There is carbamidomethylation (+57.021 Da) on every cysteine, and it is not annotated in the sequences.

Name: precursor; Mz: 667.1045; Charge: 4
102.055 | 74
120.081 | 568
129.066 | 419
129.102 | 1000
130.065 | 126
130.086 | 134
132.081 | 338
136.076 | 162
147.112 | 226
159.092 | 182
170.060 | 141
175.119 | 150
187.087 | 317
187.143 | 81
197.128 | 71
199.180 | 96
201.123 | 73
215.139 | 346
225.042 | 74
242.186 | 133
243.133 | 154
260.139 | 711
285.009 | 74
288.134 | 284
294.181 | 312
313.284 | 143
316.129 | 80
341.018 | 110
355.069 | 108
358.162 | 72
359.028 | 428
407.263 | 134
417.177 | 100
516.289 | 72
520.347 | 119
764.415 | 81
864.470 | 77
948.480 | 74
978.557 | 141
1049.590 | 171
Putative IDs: {"TWEILKEDESGSLKATIEDILFK": 0.90}
Modifications: none
Elemental formula: C121H193N27O40
Theoretical neutral mass: 2664.3898 Da
Mass error: -0.3 ppm
Share of listed intensity explained: 54%
Residues whose order the peaks leave open: T1-W2, I4-K14, T16-I17, E18-D19
Fragment annotation:
102.055 | 74 = imm E
120.081 | 568 = imm F
129.066 | 419 = unknown
129.102 | 1000 = y1-H2O
130.065 | 126 = unknown
130.086 | 134 = y1-NH3
132.081 | 338 = unknown
136.076 | 162 = unknown
147.112 | 226 = y1
159.092 | 182 = imm W
170.060 | 141 = unknown
175.119 | 150 = unknown
187.087 | 317 = unknown
187.143 | 81 = unknown
197.128 | 71 = unknown
199.180 | 96 = unknown
201.123 | 73 = unknown
215.139 | 346 = unknown
225.042 | 74 = unknown
242.186 | 133 = unknown
243.133 | 154 = unknown
260.139 | 711 = a2
285.009 | 74 = unknown
288.134 | 284 = b2
294.181 | 312 = y2
313.284 | 143 = unknown
316.129 | 80 = unknown
341.018 | 110 = unknown
355.069 | 108 = unknown
358.162 | 72 = internal IED
359.028 | 428 = unknown
407.263 | 134 = y3
417.177 | 100 = b3
516.289 | 72 = y9-H2O^2
520.347 | 119 = y4
764.415 | 81 = y6
864.470 | 77 = unknown
948.480 | 74 = unknown
978.557 | 141 = y8
1049.590 | 171 = y9

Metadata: The sample material stems from Homo sapiens. Sample conditions: material: fibroblast cells; treatment: interleukin 1-beta; extract: nuclear protein fraction; method: data-dependent LC-MS/MS, Q Exactive, label-free. Proteolytic enzyme: trypsin. The experiment used HCD for fragmentation.